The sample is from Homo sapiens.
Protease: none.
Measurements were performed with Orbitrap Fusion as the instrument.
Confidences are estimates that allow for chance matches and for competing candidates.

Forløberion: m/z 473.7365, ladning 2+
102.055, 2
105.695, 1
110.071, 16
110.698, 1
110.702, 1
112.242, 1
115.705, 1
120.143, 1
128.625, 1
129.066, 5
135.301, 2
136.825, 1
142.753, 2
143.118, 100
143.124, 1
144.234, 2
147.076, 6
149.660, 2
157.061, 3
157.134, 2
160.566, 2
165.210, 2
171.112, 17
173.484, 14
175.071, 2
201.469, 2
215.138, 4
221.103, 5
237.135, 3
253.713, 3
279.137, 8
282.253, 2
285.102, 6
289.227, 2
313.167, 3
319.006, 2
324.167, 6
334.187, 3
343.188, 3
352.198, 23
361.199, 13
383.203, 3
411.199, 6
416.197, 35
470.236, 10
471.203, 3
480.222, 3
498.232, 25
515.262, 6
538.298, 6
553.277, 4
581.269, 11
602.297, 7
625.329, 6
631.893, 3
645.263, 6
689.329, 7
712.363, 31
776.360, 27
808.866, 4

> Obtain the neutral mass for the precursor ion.
By the relation M = (m/z − 1.00728) × 2, M is 945.458 Da.

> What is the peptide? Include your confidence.
1. GLSSSVHM(ox)L (confident)

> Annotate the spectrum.
110.071: imm(H); 143.118: a2; 147.076: SS-28 internal; 157.061: SS-18 internal; 171.112: b2; 175.071: SS internal; 215.138: y2-64; 237.135: VH internal; 279.137: y2; 285.102: HM(ox) internal; 324.167: SVH internal; 352.198: y3-64; 411.199: SSVH internal; 416.197: y3; 471.203: SVHM(ox) internal; 515.262: y4; 538.298: y5-64; 602.297: y5; 625.329: y6-64; 689.329: y6; 712.363: y7-64; 776.360: y7